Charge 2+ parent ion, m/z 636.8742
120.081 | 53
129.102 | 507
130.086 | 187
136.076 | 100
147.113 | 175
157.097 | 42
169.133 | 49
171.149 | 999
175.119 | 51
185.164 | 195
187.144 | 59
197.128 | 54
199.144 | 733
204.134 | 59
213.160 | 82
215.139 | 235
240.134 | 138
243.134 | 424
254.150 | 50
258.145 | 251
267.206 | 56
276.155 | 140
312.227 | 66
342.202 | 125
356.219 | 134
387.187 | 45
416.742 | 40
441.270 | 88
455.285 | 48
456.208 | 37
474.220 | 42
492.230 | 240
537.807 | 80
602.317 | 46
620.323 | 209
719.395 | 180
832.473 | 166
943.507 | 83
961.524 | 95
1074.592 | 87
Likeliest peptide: VVIELVKSEEK (very strong)
Mods: none | Precursor error: +0.1 ppm | Protein: Co-chaperonin GroES (groS, A0A0B6AN56) | Precursor neutral mass: 1271.734 Da | Residues whose order the peaks leave open: S8-E9
What each peak is: 147.113: y1 | 276.155: y2 | 492.230: y4 | 620.323: y5 | 719.395: y6 | 832.473: y7 | 416.742: y7^2 | 961.524: y8 | 537.807: y9^2 | 199.144: b2 | 312.227: b3 | 441.270: b4 | 129.102: y1-H2O | 130.086: y1-NH3 | 258.145: y2-H2O | 387.187: y3-H2O | 474.220: y4-H2O | 602.317: y5-H2O | 943.507: y8-H2O | 171.149: a2 | 185.164: int VI-CO | 213.160: int VI | 215.139: int IE-CO | 243.134: int IE | 342.202: int VIE | 356.219: int IEL | 455.285: int VIEL

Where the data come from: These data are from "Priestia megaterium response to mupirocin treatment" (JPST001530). The specimen is from Priestia megaterium NBRC 15308 = ATCC 14581. Sample conditions: strain: NBRC 15308 (ATCC 14581). The proteins were cleaved with trypsin. MS used: Q Exactive.